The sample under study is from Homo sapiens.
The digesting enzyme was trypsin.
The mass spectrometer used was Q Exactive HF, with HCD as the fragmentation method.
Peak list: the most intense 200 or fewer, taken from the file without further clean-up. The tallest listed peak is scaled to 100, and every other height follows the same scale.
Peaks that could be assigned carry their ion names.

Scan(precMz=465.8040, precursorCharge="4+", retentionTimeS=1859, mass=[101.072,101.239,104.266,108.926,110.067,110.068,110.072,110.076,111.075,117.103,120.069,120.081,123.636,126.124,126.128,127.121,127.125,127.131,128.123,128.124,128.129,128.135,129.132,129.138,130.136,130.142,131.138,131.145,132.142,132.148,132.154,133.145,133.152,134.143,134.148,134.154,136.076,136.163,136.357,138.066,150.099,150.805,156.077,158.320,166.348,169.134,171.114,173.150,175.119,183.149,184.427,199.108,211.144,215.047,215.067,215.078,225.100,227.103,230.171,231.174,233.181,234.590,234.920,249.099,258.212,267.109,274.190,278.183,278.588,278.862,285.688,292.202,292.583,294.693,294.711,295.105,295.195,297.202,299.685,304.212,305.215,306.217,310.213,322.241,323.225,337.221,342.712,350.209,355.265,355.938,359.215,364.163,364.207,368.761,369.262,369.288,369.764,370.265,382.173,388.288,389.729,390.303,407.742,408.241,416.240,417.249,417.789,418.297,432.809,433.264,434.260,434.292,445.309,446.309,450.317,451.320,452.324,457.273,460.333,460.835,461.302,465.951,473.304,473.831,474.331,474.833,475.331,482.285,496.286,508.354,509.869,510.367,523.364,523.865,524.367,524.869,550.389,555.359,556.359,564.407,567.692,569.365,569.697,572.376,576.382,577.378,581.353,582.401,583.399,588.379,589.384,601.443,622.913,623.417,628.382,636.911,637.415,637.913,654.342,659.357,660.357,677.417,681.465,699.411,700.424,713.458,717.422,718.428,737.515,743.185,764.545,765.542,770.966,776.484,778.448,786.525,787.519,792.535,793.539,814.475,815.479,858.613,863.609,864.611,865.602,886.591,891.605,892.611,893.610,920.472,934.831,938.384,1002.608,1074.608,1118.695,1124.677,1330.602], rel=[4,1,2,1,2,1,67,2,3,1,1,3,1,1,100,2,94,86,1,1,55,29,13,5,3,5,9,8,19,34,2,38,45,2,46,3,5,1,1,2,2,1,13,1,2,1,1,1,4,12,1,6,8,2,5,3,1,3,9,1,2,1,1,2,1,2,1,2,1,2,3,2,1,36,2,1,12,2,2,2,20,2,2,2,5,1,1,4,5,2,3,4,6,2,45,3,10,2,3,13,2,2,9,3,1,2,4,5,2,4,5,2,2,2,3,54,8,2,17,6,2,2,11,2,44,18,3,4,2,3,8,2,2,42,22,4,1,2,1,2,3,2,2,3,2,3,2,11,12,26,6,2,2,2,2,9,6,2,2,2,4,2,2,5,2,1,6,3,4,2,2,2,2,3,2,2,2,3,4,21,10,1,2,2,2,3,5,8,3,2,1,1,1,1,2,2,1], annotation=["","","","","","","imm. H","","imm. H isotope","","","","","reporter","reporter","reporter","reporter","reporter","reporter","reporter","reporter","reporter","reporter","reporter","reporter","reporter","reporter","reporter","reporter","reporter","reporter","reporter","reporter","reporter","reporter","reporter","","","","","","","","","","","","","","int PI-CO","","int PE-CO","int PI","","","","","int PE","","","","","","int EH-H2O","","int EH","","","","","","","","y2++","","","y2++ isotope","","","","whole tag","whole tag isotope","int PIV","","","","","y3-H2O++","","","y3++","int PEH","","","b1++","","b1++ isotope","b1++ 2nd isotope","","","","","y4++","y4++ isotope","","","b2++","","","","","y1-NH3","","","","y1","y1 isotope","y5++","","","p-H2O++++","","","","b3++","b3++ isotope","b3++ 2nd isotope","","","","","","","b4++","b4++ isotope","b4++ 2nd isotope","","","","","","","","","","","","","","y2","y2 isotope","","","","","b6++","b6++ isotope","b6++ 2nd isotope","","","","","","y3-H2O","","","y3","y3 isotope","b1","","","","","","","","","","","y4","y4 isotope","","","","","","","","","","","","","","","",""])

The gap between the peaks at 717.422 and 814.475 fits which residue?
A residue mass of 97.053, that of proline (P), matches the observed gap of 97.053.

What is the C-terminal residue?
It is lysine (K).

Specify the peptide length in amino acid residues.
It contains 8 residues.

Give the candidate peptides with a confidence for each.
(+304.21)-K(+304.21)PIVPEHK(+304.21) - near certain

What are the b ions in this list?
b1, b2, b3, b4 and b6.

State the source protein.
Probable ribonuclease ZC3H12C (ZC3H12C, Q9C0D7), residues 405 to 412.